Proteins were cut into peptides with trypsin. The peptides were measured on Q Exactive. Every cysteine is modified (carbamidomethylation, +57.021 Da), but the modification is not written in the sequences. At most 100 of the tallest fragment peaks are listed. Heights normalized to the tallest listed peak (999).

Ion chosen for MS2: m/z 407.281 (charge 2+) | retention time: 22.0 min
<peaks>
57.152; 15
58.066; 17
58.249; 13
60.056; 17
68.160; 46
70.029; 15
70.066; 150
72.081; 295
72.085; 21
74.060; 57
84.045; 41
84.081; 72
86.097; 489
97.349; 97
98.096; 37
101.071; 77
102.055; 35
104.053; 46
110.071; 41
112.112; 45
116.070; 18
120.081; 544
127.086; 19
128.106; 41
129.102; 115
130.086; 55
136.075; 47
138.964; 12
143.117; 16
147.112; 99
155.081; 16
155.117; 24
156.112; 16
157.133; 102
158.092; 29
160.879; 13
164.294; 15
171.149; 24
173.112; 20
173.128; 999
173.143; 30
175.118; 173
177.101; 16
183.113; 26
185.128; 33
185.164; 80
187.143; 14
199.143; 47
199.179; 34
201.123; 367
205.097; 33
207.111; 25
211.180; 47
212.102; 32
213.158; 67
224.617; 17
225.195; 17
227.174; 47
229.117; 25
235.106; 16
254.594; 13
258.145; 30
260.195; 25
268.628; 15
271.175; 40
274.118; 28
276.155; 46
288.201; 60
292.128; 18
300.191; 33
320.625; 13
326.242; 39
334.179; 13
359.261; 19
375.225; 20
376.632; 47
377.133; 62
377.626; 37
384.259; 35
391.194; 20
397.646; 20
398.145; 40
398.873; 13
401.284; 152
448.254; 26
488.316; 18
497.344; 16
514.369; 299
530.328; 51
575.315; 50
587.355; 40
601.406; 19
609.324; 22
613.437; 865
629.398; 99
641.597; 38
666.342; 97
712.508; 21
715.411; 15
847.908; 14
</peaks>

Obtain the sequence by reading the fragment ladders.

With m/z 407.281 and charge 2+, the precursor has a neutral mass of 812.547 Da.

y ladder, read from the C-terminal end, beginning with water plus a proton (19.018):
y1 175.118: +156.100 = R
y2 288.201: +113.083 = L/I
y3 401.284: +113.083 = L/I
y4 514.369: +113.085 = L/I
y5 613.437: +99.068 = V
y6 712.508: +99.071 = V
From the end of the y ladder to the whole peptide (MH+): 101.05 = T

b series | from N-terminus | start H+ (1.007):
b2 201.123: +200.116 = a gap that fits L/I + S, or T + V (order open)
b3 300.191: +99.068 = V

The sequence assigned to this spectrum is TVVLLLR, and its computed mass is 812.548 Da. Note that the steps do not separate L from I.

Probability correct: 99%
Ion assignments:
175.118,y1
288.201,y2
401.284,y3
514.369,y4
613.437,y5
712.508,y6
201.123,b2
300.191,b3
158.092,y1-NH3
271.175,y2-NH3
384.259,y3-NH3
497.344,y4-NH3
183.113,b2-H2O
74.060,a1
173.128,a2
171.149,internal VV-CO
185.164,internal VL-CO
199.143,internal VV
199.179,internal LL-CO
213.158,internal VL
227.174,internal LL
326.242,internal VLL
72.081,imm V
86.097,imm L/I